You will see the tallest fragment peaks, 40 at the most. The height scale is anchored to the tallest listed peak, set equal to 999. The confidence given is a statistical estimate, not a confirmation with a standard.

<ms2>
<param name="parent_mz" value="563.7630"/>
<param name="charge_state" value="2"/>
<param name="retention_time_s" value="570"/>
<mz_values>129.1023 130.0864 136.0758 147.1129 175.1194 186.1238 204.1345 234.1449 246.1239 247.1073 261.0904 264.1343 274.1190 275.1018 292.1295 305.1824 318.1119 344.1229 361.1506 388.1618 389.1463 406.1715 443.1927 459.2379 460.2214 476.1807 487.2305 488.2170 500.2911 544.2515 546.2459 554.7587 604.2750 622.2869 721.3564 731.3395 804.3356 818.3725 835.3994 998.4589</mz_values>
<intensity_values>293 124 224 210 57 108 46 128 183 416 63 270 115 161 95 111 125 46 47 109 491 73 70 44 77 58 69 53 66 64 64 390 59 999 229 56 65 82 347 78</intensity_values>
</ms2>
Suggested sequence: QYNVGPM(diox)ASK, 0.85
Modifications: dioxidation on M7 | Elemental formula: C47H75N13O17S | Precursor error: -0.9 ppm | Bond coverage: 7 of 9
Marked peaks: 129.10 = y1-H2O; 130.09 = y1-NH3; 136.08 = imm(Y); 147.11 = y1; 234.14 = y2; 261.09 = int. PM(diox); 264.13 = a2; 274.12 = b2-H2O; 275.10 = b2-NH3; 292.13 = b2; 305.18 = y3; 318.11 = int. GPM(diox); 388.16 = b3-H2O; 389.15 = b3-NH3; 406.17 = b3; 487.23 = b4-H2O; 488.22 = b4-NH3; 544.25 = b5-H2O; 554.76 = p-H2O++; 604.28 = y6-H2O; 622.29 = y6; 721.36 = y7; 804.34 = b7-H2O; 818.37 = y8-NH3; 835.40 = y8; 998.46 = y9

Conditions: The sample: strain: H9c2. Protein digestion was performed with trypsin. These are HCD spectra.